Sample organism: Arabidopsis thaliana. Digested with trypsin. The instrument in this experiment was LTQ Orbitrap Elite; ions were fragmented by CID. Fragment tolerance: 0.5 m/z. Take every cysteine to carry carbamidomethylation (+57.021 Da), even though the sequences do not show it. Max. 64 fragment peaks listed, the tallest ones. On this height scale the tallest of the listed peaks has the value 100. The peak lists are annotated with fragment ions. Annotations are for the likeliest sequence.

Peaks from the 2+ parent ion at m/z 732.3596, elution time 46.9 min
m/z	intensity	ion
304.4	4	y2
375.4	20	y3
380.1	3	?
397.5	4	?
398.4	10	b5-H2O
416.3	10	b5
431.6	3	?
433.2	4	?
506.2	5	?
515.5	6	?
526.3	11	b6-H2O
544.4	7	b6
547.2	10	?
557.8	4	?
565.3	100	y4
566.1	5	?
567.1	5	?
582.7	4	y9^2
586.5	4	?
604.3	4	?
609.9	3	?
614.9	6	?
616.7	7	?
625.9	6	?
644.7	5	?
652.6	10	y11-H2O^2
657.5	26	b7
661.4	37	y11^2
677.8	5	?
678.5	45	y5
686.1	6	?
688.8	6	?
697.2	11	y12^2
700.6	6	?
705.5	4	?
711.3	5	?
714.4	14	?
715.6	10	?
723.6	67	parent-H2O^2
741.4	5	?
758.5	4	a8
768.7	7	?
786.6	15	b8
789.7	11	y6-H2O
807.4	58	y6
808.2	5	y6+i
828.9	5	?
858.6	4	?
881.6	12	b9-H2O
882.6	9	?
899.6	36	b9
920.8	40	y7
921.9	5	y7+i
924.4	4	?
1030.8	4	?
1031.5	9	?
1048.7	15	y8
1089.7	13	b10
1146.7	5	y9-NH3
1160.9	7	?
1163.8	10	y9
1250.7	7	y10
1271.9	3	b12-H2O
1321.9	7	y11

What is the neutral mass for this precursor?
1462.705 Da = 2 × (m/z − 1.00728).

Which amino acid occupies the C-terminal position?
R, that is, arginine.

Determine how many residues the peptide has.
13 amino acid residues.

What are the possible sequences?
AAASDQLEIW(kyn)AER, probability 90%

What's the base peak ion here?
The annotation at m/z 565.3 is y4, which stands for the last 4 residues (WAER), charge 1+.

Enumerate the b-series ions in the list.
b5, b6, b7, b8, b9 and b10.

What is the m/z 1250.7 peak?
m/z: 1250.7 | Ion: y10 | Description: the last 10 residues (SDQLEIWAER), charge 1+

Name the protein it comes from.
Cell division protein FtsY homolog, chloroplastic (CPFTSY, O80842), residues 205 to 217; it is shared, with other genes numbering 2.